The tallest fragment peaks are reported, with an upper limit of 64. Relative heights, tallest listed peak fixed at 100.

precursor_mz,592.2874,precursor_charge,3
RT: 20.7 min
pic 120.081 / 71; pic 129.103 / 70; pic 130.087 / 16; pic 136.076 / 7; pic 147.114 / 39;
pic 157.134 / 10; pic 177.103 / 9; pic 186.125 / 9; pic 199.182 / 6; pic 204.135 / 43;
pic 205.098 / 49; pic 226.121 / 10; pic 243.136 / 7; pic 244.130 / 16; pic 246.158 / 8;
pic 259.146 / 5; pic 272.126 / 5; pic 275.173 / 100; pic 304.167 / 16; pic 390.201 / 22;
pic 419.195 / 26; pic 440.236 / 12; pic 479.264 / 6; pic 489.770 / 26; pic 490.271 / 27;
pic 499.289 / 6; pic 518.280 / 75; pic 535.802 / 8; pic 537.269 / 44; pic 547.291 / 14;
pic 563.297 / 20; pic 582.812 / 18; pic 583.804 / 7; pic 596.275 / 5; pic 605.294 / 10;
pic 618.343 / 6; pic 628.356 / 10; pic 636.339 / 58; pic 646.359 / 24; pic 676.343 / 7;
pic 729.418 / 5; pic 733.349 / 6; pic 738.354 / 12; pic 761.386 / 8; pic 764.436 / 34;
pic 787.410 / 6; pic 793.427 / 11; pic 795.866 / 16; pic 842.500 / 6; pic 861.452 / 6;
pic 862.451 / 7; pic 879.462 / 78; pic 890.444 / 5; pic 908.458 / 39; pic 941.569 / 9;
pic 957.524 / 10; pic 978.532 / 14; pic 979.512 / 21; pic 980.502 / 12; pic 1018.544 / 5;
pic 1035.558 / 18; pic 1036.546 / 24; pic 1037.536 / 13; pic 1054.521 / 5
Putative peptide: AIDGINPEDEGFRDAR
Reliability: fairly high
Next best: none
Mods: none; Formula: C74H115N23O28; Precursor mass error: +6.9 ppm; Intensity explained: 10%; Bond coverage: 5 of 15; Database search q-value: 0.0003; Protein: Amidohydrolase (DEACI_0623, A0A8S0WMQ7); Protein positions: 96-111; Species: Acididesulfobacillus acetoxydans; Neutral mass: 1773.840 Da; Order not fixed by the main ion series: A1-I2, G4-N6, P7-F12, R13-D14, A15-R16
Assigned peaks: F immonium = 120.081 | a2 = 157.134 | y2 = 246.158 | y4++ = 259.146 | y10++ = 596.275 | y13++ = 738.354 | y14++ = 795.866
Apparently also in the isolation window: FGVDKVFDAGK (2+, m/z 591.81): y1 = 147.114 | y2 = 204.135 | b2 = 205.098 | y3 = 275.173 | b3 = 304.167 | y4 = 390.201 | b4 = 419.195 | y5 = 537.269 | b5 = 547.291 | y6 = 636.339 | b6 = 646.359 | y7 = 764.436 | b7 = 793.427 | y8 = 879.462 | b8 = 908.458 | y9 = 978.532 | y10 = 1035.558

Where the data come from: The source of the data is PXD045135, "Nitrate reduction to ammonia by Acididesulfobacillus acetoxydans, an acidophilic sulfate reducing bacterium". The sample was sourced from Acididesulfobacillus acetoxydans. Sample conditions: strain: DSM 29876; material: cells; medium: anoxic basal medium with glycerol and yeast extract; time: mid-exponential phase; treatment: nitrate as electron acceptor (20 mM nitrate). enzyme=trypsin. Recorded with HCD fragmentation (instrument: Orbitrap Exploris 480).